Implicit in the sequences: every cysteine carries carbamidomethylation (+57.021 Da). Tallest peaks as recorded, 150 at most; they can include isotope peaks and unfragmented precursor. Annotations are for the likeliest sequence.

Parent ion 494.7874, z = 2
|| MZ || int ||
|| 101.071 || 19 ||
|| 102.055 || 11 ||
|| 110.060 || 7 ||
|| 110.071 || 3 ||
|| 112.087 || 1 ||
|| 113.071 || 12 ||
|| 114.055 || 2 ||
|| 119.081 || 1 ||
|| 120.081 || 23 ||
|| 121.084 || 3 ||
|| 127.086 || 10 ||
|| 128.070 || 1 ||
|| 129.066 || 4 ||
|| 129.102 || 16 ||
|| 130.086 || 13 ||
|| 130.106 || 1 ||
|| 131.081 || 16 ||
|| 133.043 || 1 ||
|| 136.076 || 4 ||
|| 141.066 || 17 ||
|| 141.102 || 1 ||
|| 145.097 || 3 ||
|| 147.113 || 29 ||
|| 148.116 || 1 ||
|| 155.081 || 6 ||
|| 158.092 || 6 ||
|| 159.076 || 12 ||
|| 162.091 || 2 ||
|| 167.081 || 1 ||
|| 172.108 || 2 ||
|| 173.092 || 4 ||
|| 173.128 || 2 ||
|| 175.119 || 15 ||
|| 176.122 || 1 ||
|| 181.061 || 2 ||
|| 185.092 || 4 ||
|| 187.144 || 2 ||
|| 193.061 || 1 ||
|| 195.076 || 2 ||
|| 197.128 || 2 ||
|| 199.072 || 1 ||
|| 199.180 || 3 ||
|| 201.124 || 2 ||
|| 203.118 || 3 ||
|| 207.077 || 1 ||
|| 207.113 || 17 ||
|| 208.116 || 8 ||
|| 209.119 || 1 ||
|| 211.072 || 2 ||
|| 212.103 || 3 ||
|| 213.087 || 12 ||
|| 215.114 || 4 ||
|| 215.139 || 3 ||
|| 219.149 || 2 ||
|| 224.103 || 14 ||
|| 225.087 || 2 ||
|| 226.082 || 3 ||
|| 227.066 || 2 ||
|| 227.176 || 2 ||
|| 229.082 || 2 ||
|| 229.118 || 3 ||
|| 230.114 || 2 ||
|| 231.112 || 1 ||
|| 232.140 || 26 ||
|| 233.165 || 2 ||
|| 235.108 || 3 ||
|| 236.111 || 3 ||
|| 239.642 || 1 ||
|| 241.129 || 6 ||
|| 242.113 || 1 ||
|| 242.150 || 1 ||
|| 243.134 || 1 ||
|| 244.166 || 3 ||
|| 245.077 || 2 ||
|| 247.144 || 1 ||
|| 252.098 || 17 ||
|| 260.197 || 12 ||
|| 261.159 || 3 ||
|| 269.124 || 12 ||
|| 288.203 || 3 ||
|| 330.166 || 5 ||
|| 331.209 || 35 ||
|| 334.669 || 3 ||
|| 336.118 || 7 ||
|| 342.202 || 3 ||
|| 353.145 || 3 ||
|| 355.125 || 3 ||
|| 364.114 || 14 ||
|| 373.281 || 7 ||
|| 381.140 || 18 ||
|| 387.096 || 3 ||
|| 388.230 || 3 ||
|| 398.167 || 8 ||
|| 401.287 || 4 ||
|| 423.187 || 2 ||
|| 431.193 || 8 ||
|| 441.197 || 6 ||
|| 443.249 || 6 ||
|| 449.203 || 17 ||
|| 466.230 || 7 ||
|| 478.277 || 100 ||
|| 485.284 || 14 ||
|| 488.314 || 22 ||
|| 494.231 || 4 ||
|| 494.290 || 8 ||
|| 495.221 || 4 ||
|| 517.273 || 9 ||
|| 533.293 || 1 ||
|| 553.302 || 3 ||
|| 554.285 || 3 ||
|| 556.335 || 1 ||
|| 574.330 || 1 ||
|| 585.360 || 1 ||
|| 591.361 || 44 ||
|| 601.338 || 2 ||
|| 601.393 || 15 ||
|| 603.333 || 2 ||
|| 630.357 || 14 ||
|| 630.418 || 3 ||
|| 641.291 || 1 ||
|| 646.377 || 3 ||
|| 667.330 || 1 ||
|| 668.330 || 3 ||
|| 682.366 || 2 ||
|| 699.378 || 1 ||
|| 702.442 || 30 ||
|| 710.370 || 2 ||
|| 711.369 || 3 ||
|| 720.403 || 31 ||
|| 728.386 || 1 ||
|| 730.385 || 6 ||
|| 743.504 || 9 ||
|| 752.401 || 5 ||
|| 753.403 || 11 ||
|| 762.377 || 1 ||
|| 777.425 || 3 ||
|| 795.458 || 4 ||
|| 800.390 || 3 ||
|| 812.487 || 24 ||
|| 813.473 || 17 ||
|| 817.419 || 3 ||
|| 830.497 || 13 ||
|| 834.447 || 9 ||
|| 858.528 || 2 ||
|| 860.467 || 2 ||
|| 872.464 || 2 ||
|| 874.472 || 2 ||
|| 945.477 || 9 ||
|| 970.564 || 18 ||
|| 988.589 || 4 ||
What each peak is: 147.113 [y(1)], 260.197 [y(2)], 373.281 [y(3)], 601.393 [y(5)], 702.442 [y(6)], 830.497 [y(7)], 159.076 [b(2)], 129.102 [y(1)-H2O], 130.086 [y(1)-NH3], 812.487 [y(7)-H2O], 813.473 [y(7)-NH3], 141.066 [b(2)-H2O], 269.124 [b(3)-H2O], 711.369 [b(7)-H2O], 131.081 [a(2)], 330.166 [int. TLD], 342.202 [int. LDL], 443.249 [int. TLDL], 101.071 [immonium Q], 130.106 [y(1)-H2O 13C], 148.116 [y(1) 13C]
Likeliest peptide: GTQTLDLIK (confidence 0.99)
Mods: none | Formula: C43H77N11O15 | Explained intensity: 25% | Bonds covered: 6 of 8 | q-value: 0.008

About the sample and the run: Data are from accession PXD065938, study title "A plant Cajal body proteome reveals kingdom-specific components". Sample organism: Nicotiana benthamiana. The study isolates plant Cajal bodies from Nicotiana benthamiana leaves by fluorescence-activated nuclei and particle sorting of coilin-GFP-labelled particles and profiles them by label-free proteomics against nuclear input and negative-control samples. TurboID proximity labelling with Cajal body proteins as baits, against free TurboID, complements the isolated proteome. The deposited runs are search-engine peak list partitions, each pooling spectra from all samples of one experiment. Recorded for this sample: material: leaf nuclear fractions and isolated Cajal bodies; extract: fluorescence-activated sorted nuclei and particles, crosslink reversed; method: label-free, Orbitrap Exploris 480, top20 HCD; pooled peak list. Digestion enzyme: trypsin. Fragment m/z values are singly charged equivalents where a charge could be assigned, and as recorded otherwise.